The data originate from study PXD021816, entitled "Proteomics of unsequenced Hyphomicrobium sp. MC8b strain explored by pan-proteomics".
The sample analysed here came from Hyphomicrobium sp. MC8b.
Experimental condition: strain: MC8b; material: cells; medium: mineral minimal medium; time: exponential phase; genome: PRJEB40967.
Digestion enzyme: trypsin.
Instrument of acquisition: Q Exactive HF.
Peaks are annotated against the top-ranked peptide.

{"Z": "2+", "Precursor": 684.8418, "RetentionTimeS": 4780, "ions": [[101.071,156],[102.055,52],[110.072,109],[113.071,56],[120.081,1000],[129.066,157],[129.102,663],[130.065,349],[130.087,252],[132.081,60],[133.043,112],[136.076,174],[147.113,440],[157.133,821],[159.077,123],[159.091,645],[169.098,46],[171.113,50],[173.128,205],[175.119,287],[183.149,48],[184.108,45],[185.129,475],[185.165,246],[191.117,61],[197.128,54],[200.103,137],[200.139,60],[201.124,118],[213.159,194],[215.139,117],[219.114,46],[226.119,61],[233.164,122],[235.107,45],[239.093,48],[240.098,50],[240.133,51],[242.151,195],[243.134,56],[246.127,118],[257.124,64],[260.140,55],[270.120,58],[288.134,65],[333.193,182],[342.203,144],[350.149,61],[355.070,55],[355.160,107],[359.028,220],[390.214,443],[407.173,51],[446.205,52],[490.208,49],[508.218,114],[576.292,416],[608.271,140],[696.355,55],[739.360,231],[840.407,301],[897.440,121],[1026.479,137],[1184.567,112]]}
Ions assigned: y1 at 147.113 | y2 at 333.193 | y3 at 390.214 | y4 at 576.292 | y5 at 739.360 | y6 at 840.407 | y7 at 1026.479 | y9 at 1184.567 | b2 at 185.129 | b3 at 242.151 | y1-H2O at 129.102 | y1-NH3 at 130.087 | a2 at 157.133 | int. AG-CO at 101.071 | int. AG at 129.066 | int. GT at 159.077 | int. TW-CO at 260.140 | int. TW at 288.134 | int. YW at 350.149 | int. YWG at 407.173 | int. GTWT at 446.205 | int. TYWG at 508.218 | Imm-Y at 136.076 | Imm-W at 159.091
Proposed sequence: LAGTWTYWGWK
P(correct): 0.99
Molecular formula: C69H89N15O15 | Calculated mass: 1367.6663 Da | Mass error: +2.0 ppm | Explained intensity: 56% | Cleavages seen: 9 of 10 | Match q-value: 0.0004